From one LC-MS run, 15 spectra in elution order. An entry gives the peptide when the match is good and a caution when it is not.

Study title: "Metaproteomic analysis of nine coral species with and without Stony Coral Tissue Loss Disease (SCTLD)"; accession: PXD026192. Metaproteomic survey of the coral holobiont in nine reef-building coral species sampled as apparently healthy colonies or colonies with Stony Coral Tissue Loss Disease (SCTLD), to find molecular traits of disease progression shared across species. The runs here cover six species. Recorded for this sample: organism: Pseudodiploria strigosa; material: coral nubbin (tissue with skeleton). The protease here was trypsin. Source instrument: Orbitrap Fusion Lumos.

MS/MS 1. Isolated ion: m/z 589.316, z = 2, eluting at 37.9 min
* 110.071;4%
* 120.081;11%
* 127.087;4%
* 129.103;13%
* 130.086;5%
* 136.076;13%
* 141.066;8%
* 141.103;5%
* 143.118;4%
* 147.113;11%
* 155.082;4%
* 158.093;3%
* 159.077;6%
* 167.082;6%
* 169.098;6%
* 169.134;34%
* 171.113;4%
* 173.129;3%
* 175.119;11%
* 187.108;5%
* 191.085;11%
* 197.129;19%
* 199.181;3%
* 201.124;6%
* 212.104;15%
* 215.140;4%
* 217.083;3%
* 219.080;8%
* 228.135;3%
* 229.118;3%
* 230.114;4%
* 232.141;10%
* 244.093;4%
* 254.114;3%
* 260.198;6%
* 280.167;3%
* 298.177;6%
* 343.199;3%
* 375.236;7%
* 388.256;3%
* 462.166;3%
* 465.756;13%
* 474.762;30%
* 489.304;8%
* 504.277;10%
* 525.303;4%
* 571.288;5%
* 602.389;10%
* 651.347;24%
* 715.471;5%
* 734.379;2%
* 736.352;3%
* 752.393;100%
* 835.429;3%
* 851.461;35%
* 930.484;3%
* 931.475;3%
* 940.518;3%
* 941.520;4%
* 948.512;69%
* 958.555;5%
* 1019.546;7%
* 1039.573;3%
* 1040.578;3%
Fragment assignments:
147.113  y1 +K
260.198  y2 +L
388.256  y3 +Q
489.304  y4 +T
602.389  y5 +L
715.471  y6 +I
958.555  y8 +DQ
219.080  b2 +M[Oxidation]A
462.166  b4 +DQ
129.103  y1-H2O
130.086  y1-NH3
155.082  b2-CH4SO
191.085  a2
Match: M[Oxidation]ADQILTQLK selected as M+1
P(correct): 90%
Monoisotopic mass: 1175.6220 Da

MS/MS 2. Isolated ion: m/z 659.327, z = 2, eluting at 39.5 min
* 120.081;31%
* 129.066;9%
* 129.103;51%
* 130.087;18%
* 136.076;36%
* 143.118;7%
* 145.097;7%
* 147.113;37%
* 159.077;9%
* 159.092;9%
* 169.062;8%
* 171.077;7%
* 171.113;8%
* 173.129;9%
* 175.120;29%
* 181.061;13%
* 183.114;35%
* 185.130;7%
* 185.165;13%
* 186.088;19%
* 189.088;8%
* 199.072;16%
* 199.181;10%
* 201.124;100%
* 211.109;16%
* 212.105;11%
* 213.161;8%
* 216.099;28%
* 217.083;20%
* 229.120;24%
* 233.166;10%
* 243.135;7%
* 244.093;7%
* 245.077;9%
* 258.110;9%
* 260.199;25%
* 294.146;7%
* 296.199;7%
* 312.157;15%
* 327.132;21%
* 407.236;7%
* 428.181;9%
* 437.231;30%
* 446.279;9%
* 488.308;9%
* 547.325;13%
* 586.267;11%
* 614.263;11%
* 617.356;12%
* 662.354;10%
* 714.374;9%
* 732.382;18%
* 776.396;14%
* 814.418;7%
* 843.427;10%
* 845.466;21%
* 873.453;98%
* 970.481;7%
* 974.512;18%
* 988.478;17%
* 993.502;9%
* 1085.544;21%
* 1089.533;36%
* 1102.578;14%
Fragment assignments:
147.113  y1 +K
260.199  y2 +L
488.308  y4 +LD
617.356  y5 +E
732.382  y6 +D
845.466  y7 +L
974.512  y8 +E
1102.578  y9 +Q
216.099  b2 +SQ
129.103  y1-H2O
130.087  y1-NH3
714.374  y6-H2O
1085.544  y9-NH3
199.072  b2-NH3
327.132  b3-NH3
Match: SQQELDELDLK
P(correct): 99%
Monoisotopic mass: 1316.6460 Da
Specificity: one end was not made by the enzyme

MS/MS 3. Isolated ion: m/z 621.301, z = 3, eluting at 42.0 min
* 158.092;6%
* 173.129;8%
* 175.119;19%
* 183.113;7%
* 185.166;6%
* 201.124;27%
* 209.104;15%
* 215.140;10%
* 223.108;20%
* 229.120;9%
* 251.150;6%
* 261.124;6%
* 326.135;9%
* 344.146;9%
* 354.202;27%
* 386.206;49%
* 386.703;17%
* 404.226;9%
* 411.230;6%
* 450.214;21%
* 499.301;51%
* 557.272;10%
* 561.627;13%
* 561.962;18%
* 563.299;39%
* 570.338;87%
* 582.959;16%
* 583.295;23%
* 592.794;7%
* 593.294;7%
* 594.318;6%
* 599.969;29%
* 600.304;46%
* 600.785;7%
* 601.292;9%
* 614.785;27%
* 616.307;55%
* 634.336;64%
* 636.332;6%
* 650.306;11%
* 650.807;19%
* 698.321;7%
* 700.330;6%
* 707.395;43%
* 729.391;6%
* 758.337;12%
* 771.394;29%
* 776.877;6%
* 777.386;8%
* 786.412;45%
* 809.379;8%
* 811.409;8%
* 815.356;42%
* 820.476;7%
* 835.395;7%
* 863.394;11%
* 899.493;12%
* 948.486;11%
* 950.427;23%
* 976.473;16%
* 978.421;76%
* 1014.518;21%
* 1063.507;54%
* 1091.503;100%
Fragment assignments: none
Match: no confident match

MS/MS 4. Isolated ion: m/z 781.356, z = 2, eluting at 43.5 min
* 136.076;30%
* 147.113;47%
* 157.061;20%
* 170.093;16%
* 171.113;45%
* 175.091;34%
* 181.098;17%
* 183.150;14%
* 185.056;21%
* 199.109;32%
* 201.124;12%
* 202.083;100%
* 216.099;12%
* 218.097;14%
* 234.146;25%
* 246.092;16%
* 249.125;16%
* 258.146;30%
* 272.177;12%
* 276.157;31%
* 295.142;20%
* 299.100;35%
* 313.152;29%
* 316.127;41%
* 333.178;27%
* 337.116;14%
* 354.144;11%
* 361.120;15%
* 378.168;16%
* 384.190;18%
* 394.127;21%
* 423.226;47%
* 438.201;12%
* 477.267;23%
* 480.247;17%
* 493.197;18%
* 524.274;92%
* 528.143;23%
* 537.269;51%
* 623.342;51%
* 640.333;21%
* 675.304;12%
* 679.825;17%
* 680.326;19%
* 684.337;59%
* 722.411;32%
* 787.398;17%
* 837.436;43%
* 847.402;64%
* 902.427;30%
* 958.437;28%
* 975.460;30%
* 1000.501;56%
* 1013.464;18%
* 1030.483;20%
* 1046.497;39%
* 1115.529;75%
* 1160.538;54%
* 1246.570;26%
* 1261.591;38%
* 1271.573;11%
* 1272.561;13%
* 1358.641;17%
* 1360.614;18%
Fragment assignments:
147.113  y1 +K
234.146  y2 +S
477.267  y5 +GSV
171.113  b2 +LG
258.146  a3
Match: LGDNM[Oxidation]QDFFGSVSK selected as M+1
P(correct): 50%

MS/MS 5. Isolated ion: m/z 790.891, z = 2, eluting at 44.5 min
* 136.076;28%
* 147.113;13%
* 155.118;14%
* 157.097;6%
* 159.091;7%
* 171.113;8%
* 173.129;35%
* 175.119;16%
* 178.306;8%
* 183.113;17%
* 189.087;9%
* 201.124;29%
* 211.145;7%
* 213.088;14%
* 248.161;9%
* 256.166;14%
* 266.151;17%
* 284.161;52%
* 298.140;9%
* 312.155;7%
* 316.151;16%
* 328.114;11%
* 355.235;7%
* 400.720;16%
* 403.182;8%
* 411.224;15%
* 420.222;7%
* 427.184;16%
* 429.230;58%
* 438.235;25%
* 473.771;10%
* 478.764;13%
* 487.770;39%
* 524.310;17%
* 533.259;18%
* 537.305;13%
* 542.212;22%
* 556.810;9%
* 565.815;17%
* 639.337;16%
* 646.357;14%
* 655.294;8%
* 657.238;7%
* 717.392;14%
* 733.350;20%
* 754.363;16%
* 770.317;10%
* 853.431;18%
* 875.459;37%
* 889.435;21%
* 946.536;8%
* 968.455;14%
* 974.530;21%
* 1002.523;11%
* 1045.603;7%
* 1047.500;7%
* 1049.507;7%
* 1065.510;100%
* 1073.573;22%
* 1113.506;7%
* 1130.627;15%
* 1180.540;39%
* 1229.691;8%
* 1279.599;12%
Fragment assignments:
147.113  y1 +K
248.161  y2 +T
411.224  y3 +Y
524.310  y4 +L
639.337  y5 +D
754.363  y6 +D
853.431  y7 +V
968.455  y8 +D
1065.510  y9 +P
533.259  y9 2+
1180.540  y10 +D
1279.599  y11 +V
201.124  b2 +LS
1047.500  y9-H2O
183.113  b2-H2O
284.161  b3-H2O
173.129  a2
189.087  int(ST)
213.088  int(DP)
298.140  int(TVD-H2O)
312.155  int(VDP)
316.151  int(TVD)
328.114  int(DPD)
403.182  int(STVD)
427.184  int(VDPD)
542.212  int(PDVDD)
655.294  int(PDVDDL)
136.076  imm. Y
Match: LSTVDPDVDDLYTK
P(correct): 99%
Monoisotopic mass: 1579.7617 Da
Specificity: one end was not made by the enzyme

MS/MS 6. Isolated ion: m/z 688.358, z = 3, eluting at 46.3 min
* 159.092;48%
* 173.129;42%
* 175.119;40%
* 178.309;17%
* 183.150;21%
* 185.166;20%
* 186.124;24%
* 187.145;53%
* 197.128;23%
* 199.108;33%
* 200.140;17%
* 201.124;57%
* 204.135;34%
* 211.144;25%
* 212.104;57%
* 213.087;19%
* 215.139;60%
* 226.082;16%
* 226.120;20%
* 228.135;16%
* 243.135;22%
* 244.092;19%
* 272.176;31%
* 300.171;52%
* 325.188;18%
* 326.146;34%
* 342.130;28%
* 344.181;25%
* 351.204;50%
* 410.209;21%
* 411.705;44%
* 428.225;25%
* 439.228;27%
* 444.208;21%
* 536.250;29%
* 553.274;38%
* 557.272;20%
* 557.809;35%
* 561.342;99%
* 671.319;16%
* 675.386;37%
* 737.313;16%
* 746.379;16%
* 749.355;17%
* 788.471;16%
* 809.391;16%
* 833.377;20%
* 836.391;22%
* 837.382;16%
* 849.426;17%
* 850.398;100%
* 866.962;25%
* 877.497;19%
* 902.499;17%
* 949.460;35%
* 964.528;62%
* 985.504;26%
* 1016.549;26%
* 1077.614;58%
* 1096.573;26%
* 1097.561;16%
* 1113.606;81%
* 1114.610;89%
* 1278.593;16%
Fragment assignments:
204.135  y2 +GK
351.204  y3 +F
561.342  y5 +PI
675.386  y6 +N
788.471  y7 +L
902.499  y8 +N
1016.549  y9 +N
1113.606  y10 +P
866.962  y15 2+
201.124  b2 +IS
850.398  b7
949.460  b8 +V
186.124  y2-H2O
1096.573  y10-NH3
833.377  b7-NH3
173.129  a2
325.188  int(LNP)
326.146  int(PNN)
439.228  int(PNNL)
553.274  int(PNNLN)
1114.610  y10 isotope
Match: ISEKDNYVPNNLNPIFGK selected as M+1
P(correct): 95%
Monoisotopic mass: 2061.0531 Da

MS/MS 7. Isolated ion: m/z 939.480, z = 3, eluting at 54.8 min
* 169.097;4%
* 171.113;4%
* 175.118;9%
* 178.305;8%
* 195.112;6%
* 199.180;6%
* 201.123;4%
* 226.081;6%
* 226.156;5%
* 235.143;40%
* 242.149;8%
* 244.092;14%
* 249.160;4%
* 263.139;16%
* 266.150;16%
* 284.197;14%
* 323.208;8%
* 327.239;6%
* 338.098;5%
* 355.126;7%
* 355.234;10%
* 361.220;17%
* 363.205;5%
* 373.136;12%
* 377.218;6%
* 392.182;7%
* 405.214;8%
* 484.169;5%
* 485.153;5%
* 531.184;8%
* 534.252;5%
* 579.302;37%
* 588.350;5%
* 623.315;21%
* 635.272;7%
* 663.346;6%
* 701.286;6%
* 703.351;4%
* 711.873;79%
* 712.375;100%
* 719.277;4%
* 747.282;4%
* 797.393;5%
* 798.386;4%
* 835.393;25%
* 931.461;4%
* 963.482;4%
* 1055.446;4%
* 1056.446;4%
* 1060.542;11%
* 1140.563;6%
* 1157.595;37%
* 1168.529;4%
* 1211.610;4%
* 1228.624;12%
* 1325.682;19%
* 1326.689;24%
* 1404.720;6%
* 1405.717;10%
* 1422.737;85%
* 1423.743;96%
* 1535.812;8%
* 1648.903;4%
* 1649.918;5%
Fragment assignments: none
Match: no reliable match

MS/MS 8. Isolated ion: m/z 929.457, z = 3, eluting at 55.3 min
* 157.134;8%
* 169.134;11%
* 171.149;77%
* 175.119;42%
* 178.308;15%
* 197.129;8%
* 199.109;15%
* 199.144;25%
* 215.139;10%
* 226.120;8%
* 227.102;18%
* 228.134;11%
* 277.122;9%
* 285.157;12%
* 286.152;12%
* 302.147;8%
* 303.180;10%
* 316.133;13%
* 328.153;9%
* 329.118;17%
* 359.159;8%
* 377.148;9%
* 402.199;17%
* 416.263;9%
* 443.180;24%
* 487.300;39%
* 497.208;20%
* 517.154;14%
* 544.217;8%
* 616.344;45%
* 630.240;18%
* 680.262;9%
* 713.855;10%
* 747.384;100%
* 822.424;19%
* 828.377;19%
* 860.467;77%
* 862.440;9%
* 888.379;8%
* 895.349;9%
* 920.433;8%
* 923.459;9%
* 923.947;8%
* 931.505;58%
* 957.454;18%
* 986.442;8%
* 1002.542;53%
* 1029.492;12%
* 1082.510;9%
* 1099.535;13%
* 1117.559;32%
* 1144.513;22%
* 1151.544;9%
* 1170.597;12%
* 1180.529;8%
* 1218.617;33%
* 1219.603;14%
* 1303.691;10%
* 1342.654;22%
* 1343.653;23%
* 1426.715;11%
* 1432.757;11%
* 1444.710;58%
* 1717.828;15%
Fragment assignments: none
Match: unidentified

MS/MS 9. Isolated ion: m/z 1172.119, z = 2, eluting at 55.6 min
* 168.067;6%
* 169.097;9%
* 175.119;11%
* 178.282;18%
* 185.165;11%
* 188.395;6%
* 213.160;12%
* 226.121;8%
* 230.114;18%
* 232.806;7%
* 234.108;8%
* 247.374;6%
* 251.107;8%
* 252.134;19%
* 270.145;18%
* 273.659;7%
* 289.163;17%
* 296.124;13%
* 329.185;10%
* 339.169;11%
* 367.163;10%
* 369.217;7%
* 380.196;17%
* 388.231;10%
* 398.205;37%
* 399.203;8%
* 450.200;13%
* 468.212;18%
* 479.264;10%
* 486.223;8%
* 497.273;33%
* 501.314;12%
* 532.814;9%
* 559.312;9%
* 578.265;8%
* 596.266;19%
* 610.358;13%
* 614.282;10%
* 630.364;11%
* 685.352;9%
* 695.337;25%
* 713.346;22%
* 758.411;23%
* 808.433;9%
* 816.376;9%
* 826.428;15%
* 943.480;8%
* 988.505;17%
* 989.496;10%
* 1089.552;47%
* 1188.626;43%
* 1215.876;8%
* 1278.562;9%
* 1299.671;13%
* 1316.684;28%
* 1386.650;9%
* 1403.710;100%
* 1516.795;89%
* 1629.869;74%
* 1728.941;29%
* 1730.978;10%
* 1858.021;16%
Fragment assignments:
175.119  y1 +R
289.163  y2 +N
388.231  y3 +V
501.314  y4 +L
630.364  y5 +E
758.411  y6 +Q
988.505  y8 +TE
1089.552  y9 +T
1188.626  y10 +V
1316.684  y11 +Q
1403.710  y12 +S
1516.795  y13 +I
Match: DSPIAQVNISQVTTEQELVNR selected as M+2
P(correct): 90%
Other possibilities: DSPIAQVN[Deamidated]ISQVTTEQELVNR selected as M+1, 5%
Monoisotopic mass: 2340.1921 Da

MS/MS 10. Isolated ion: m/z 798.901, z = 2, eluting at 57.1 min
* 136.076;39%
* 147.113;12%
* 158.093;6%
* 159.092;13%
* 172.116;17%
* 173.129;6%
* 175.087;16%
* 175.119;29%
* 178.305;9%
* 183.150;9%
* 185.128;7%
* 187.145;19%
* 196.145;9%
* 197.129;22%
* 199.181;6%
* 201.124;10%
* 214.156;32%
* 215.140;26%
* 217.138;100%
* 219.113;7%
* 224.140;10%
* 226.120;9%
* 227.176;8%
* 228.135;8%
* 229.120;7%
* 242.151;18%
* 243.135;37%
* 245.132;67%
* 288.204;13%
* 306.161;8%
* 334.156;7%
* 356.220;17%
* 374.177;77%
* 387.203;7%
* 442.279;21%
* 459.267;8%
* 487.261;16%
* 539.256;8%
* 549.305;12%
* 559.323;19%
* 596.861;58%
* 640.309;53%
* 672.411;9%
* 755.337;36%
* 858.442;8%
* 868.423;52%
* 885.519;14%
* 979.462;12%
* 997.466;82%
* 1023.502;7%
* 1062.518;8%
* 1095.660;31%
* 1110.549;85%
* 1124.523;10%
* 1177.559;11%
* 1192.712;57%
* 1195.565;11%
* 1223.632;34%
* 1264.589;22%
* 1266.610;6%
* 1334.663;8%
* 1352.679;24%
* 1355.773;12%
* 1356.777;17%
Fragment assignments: none
Match: unassigned

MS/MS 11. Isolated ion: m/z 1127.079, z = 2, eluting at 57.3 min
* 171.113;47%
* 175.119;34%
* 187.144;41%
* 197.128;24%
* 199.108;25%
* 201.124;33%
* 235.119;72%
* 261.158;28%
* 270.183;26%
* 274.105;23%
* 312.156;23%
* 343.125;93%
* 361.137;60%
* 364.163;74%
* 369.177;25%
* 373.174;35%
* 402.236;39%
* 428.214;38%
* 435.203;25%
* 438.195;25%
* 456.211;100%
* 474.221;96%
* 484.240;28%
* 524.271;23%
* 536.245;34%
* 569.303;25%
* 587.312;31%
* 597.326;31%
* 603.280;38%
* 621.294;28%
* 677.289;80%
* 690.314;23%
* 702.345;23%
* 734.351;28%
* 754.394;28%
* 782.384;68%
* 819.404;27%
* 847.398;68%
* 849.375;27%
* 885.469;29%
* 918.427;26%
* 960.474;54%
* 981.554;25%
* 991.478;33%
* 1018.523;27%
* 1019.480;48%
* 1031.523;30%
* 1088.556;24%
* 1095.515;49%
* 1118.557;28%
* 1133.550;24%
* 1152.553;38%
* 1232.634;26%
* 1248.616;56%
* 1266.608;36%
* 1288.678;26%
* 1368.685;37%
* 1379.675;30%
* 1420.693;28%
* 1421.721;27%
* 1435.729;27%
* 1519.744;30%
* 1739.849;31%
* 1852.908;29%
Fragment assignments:
402.236  y4
885.469  y9
1248.616  y12 +PHE
1420.693  y14 +TA
201.124  b2 +IS
373.174  b4 +GD
474.221  b5 +T
587.312  b6 +I
1368.685  b13
1133.550  y11-H2O
702.345  y14-NH3 2+
456.211  b5-H2O
569.303  b6-H2O
1118.557  parent-NH3 2+
270.183  int(IGV)
274.105  int(GDT)
361.137  int(SGDT)
364.163  int(PHE)
484.240  int(PTDGI)
597.326  int(PTDGII)
677.289  int(PHEPTD)
Match: ISGDTIFVTAPHEPTDGIIGVN
P(correct): 90%
Monoisotopic mass: 2252.1325 Da
Specificity: one end was not made by the enzyme

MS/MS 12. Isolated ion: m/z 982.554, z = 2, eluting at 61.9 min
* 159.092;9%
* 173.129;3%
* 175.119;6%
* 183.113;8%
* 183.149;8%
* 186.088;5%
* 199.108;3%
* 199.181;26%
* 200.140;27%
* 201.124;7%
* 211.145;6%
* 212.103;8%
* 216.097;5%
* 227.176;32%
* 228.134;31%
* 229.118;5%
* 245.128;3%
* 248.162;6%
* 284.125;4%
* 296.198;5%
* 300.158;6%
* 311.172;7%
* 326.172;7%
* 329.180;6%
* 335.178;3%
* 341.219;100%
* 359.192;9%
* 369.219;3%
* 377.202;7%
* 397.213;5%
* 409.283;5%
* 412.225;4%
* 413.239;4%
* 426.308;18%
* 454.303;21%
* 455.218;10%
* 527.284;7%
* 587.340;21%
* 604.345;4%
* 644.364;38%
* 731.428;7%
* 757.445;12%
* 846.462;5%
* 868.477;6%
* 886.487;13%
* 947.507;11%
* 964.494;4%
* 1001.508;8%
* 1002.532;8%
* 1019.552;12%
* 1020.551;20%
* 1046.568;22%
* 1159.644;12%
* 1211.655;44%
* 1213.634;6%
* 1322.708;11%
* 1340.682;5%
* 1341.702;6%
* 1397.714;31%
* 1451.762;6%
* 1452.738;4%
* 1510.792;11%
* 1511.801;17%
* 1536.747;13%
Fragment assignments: none
Match: unassigned

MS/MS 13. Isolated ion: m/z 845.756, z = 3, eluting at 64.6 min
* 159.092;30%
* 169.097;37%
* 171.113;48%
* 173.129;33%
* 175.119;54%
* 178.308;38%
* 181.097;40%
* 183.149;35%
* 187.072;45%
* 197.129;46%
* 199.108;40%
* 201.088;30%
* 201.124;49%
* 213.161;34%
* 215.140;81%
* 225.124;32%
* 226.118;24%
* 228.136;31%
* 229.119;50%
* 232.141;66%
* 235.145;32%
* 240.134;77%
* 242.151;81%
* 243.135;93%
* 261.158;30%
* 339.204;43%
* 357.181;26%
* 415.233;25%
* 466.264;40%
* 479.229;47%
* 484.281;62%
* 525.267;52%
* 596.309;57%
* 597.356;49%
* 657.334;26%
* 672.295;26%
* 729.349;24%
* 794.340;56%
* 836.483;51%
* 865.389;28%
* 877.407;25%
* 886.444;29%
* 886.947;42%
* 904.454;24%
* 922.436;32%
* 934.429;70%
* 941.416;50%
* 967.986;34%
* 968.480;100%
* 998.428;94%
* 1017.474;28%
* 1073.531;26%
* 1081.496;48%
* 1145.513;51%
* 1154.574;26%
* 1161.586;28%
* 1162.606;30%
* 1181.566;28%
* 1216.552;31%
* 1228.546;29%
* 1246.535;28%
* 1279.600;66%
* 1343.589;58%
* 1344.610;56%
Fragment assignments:
261.158  y2 +NK
479.229  y4 +M[Oxidation]A
794.340  y7 +AED
941.416  y8 +F
998.428  y9 +G
1145.513  y10 +F
1246.535  y11 +T
1343.589  y12 +P
672.295  y12 2+
243.135  b2 +EL
484.281  b4 +LQ
597.356  b5 +L
836.483  b8 +PAA
415.233  y4-CH4SO
934.429  y9-CH4SO
1228.546  y11-H2O
1279.600  y12-CH4SO
877.407  y17-NH3 2+
1017.474  y20-H2O 2+
1081.496  y21-H2O 2+
225.124  b2-H2O
466.264  b4-H2O
215.140  a2
228.136  int(AVG)
240.134  int(PAA)
242.151  int(AAV)
339.204  int(QLP)
357.181  int(AVGE)
525.267  int(PAAVGE)
Match: ELLQLPAAVGEAPTFGFAEDM[Oxidation]ANK
P(correct): 99%
Monoisotopic mass: 2534.2363 Da

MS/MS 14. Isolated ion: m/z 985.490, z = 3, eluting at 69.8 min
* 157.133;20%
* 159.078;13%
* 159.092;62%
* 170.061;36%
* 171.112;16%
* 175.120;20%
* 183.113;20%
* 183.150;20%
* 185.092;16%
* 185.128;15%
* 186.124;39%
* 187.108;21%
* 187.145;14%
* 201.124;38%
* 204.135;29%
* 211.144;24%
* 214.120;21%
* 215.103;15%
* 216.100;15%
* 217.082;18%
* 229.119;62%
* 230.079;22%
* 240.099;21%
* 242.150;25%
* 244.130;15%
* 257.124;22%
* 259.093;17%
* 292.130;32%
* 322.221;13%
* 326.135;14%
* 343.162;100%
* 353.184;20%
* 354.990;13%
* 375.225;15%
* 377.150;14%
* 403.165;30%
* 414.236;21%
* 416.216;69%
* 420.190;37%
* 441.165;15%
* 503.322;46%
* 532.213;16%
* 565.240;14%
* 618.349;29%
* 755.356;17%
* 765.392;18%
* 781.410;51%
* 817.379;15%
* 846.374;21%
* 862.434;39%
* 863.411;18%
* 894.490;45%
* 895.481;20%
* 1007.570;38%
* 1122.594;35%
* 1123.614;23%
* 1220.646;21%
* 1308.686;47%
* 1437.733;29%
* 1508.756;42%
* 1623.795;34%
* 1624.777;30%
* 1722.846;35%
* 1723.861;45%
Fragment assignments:
375.225  y3 +LDK
503.322  y4 +K
618.349  y5 +D
781.410  y6 +Y
894.490  y7 +L
1007.570  y8 +I
1122.594  y9 +D
1308.686  y10 +W
1437.733  y11 +E
1508.756  y12 +A
1623.795  y13 +D
1722.846  y14 +V
229.119  b2 +LD
343.162  b3 +N
244.130  y2-H2O
326.135  b3-NH3
201.124  a2
186.124  int(NV-CO)
187.108  int(VD-CO)
214.120  int(NV)
215.103  int(VD)
230.079  int(DN)
242.150  int(QI)
257.124  int(QQ)
292.130  int(YQ)
420.190  int(YQQ)
159.092  imm. W
1723.861  y14 isotope
Match: LDNVQEYQQIVDAEWDILYDKLDK selected as M+1
P(correct): 95%
Monoisotopic mass: 2952.4393 Da

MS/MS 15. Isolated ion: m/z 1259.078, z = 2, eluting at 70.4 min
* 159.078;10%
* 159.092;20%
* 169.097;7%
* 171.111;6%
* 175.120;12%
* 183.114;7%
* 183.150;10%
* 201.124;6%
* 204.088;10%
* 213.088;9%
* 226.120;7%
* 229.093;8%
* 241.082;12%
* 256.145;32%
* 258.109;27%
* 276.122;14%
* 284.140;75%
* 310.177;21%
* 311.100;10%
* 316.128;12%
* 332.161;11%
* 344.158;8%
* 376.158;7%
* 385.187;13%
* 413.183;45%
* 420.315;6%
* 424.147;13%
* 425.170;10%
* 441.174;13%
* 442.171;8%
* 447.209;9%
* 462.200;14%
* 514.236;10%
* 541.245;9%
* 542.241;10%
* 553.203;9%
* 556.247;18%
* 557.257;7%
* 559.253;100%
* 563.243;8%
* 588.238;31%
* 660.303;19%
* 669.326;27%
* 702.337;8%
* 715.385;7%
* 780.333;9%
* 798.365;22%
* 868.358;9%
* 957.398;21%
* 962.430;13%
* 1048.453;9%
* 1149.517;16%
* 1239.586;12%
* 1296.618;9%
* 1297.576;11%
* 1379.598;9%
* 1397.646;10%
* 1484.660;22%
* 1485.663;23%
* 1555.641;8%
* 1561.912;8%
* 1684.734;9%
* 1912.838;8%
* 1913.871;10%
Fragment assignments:
310.177  y2 +YK
556.247  y4 +MD
669.326  y5 +L
798.365  y6 +E
1048.453  y8 +SY
1149.517  y9 +T
1397.646  y11 +TF
1484.660  y12 +S
159.078  b2 +SA
344.158  b4 +AN
1379.598  y11-H2O
441.174  b5-NH3
588.238  b6-NH3
1485.663  y12 isotope
Match: SAANNFLDSISTFTSYELMDYK
P(correct): 90%
Monoisotopic mass: 2516.1417 Da